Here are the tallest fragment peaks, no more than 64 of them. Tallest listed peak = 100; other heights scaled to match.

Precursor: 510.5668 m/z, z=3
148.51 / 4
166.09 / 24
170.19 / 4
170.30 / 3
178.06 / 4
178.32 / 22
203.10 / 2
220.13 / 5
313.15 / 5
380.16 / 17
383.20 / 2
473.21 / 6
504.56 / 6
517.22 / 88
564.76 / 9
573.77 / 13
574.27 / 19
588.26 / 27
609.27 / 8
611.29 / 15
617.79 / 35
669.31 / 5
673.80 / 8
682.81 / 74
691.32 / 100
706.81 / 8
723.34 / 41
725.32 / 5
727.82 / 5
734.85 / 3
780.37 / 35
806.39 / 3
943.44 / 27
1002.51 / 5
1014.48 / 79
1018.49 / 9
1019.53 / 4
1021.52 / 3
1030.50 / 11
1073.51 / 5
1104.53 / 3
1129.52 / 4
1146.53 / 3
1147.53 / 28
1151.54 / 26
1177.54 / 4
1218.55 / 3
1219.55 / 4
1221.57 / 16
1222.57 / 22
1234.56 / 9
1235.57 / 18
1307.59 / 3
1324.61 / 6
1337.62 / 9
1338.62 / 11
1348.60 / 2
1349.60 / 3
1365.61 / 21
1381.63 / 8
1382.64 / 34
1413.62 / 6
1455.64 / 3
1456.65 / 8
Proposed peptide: TTC(+57.02)HAHVPPESFF (very high)
Modified residues: carbamidomethylation on C3; Elemental formula: C69H96N18O20S; Calculated mass: 1528.6769 Da; Mass error: +1.1 ppm; Matched intensity: 68%; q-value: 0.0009; Protein's organism: Homo sapiens; Precursor neutral mass: 1528.679 Da; Residues the ladder does not order: none
Labelled peaks: y(1) +F 166.09, y(2) +F 313.15, y(6) 723.34, y(9) +AHV 1030.50, z(7) 806.39, z(8) +H 943.44, z(9) +A 1014.48, z(10) +H 1151.54, z(12) 2+ +TC(+57.02) 706.81, b(2) +TT 203.10, b(11) 2+ 609.27, b(12) 2+ +F 682.81, c(2) +TT 220.13, c(3) +C(+57.02) 380.16, c(4) +H 517.22, c(5) +A 588.26, c(6) +H 725.32, c(9) +VPP 1018.49, c(10) +E 1147.53, c(10) 2+ 574.27, c(11) +S 1234.56, c(11) 2+ 617.79, c(12) +F 1381.63, c(12) 2+ 691.32, z(12)+H 1413.62, b(12)-H2O 2+ 673.80, c(10)-H 1146.53, precursor-H2O 3+ 504.56

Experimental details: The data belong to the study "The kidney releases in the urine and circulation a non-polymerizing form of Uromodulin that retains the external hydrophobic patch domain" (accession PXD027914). The specimen is from Homo sapiens. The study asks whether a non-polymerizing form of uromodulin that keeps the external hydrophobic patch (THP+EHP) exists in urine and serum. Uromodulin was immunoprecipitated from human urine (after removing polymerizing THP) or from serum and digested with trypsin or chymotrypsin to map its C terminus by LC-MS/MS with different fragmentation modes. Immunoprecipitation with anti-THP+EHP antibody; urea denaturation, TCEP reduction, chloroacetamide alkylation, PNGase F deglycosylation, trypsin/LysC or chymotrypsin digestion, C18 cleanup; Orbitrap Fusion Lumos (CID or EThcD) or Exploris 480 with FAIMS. Recorded for this sample: method: Orbitrap Fusion Lumos, chymotrypsin digest, EThcD. Digested with chymotrypsin. Fragmentation: EThcD.